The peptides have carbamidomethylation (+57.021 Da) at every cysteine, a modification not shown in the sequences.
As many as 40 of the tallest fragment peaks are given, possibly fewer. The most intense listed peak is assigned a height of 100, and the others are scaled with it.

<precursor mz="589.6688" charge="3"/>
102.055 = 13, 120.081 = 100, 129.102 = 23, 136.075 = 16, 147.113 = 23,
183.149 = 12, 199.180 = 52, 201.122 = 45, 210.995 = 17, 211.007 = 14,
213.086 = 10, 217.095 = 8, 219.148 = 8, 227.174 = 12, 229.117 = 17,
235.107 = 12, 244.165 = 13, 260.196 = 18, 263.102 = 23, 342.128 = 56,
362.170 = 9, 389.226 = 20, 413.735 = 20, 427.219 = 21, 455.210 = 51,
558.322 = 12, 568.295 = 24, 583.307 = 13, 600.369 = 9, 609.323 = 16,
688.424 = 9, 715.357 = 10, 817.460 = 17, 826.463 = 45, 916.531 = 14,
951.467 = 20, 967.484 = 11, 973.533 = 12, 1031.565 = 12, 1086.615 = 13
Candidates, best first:
1. ILPDEILFPEDIKPK, probability 0.99
Mods: none | Theoretical neutral mass: 1765.9866 Da | Observed mass: 1765.985 Da | Peptide ends: one end was not made by the enzyme | Stretches of unproven order: P3-E5, P9-E10, D11-K13
Peaks accounted for: 147.113 = y_1, 244.165 = y_2, 600.369 = y_5, 826.463 = y_7, 413.735 = y_7(2+), 973.533 = y_8, 1086.615 = y_9, 227.174 = b_2, 568.295 = b_5, 129.102 = y_1-H2O, 199.180 = a_2, 342.128 = int PDE, 455.210 = int LPDE, 583.307 = int PEDIK, 102.055 = immonium E, 120.081 = immonium F

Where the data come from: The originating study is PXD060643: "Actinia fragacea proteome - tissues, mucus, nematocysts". Source species: Actinia fragacea. Conditions of this sample: extract: SDT buffer protein extract, trypsin digest. The enzyme used for digestion was trypsin. Precursors were fragmented using HCD; instrument: Q Exactive HF.